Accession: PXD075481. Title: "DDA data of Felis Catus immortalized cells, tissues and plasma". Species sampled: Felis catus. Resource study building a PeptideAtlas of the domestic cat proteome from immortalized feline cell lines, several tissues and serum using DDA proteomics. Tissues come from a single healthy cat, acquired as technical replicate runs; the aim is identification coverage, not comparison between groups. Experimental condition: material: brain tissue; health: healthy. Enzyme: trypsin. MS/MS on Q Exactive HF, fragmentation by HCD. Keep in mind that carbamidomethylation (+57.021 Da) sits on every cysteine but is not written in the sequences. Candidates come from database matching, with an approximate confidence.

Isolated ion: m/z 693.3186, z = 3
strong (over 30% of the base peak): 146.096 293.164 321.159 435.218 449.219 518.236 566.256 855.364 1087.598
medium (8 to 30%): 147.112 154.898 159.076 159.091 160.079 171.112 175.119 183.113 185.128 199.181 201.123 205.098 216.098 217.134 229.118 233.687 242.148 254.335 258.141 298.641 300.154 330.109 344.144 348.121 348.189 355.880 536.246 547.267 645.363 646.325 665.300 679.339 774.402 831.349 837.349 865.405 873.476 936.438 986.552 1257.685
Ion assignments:
146.096 → a1
147.112 → y1
159.076 → internal SA
183.113 → internal LS-H2O
185.128 → internal AI
201.123 → internal LS
205.098 → internal FG
216.098 → internal QS
229.118 → internal DL
293.164 → a2
300.154 → internal DAI
321.159 → b2
348.189 → y3
435.218 → y4
449.219 → b3
518.236 → b4-H2O
536.246 → b4
566.256 → y5
665.300 → b5-H2O
679.339 → y6
837.349 → b7-H2O
855.364 → b7
865.405 → y8
936.438 → y9
Candidate: [Delta:H(2)C(2)]-FFQSFGDLSSADAIMSNSK
Probability correct: 0.90
Other contenders: none
Mods: an acetaldehyde adduct on the N-terminus
Precursor error: -5.9 ppm
Intensity explained: 65%
From protein: Globin A1 (GLNA1, M3WVZ4)
Residues: 42-60
Species: Felis catus
Neutral mass: 2076.934 Da
Order taken from the database: F1-F2, F5-D7, L8-S10, D12-A13, N17-S18